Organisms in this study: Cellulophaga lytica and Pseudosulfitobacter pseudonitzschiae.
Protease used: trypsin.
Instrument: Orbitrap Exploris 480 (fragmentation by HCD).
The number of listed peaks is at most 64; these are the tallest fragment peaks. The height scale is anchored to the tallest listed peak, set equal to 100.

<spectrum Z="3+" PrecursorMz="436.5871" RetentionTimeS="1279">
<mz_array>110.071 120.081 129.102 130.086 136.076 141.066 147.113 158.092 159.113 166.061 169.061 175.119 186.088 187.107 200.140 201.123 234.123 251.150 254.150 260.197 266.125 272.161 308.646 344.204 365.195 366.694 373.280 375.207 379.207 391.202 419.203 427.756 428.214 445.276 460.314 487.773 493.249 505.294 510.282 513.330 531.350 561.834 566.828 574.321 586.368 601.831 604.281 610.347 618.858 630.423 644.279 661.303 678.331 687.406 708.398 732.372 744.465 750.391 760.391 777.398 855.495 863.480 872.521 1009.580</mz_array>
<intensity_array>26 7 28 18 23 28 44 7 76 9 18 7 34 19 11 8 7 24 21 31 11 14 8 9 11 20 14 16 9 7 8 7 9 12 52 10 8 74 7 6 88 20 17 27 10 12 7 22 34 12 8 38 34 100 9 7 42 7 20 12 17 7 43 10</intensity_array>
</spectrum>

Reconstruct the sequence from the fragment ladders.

Precursor: m/z 436.5871; charge: 3+; neutral mass: 1306.739 Da.

Start at 19.018 (water plus a proton) and follow the y series from the C-terminus:
y1 147.113: +128.095 = K
y2 260.197: +113.084 = L/I
y3 373.280: +113.083 = L/I
y4 460.314: +87.034 = S
y5 531.350: +71.036 = A
y6 630.423: +99.073 = V
y(n) 744.465: +114.042 = a mass that would fit N, or G + G
y(n) 872.521: +128.056 = Q
y(n) 1009.580: +137.059 = H
Difference between MH+ and the last y ion: 298.17 = a stretch of undetermined residues

From the N-terminus, the b series, with one proton (1.007) as its origin:
b2 186.088: +185.081 = a gap that could be A + N, or G + Q
b(n) 678.331: +492.243 = a stretch of undetermined residues
b(n) 777.398: +99.067 = V

Joining the ladders at b 186.088 and y 1009.580: 113.09 = L/I

These singly charged ions give only part of the sequence: [185.081]LHQ[114.042]VASLLK. Leu and Ile weigh the same, so both are written L.

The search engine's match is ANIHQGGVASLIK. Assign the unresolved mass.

185.081: AN, 185.080 by calculation
114.042: GG, 114.043 by calculation
The whole peptide comes to 1306.736 Da, against 1306.739 measured.

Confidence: 0.99
What each peak is:
- 531.350: y5
- 505.294: y10^2+
- 460.314: y4
- 147.113: y1
- 872.521: y9
- 744.465: y8
- 661.303: b7-17
- 618.858: y12^2+
- 186.088: b2
- 678.331: b7
- 260.197: y2
- 129.102: y1-18
- 110.071: imm H
- 251.150: internal-IH
- 610.347: y12-17^2+
- 254.150: internal-ASL-18
- 561.834: y11^2+
- 130.086: y1-17
- 169.061: b2-17
- 855.495: y9-17
- 373.280: y3
- 272.161: internal-ASL
- 630.423: y6
- 777.398: b8
- 266.125: internal-HQ
- 365.195: internal-NIH
- 1009.580: y10
- 379.207: internal-IHQ
- 493.249: internal-NIHQ
- 419.203: b4-17
- 201.123: internal-SL
- 427.756: y9-18^2+
- 604.281: b6-17
- 158.092: a2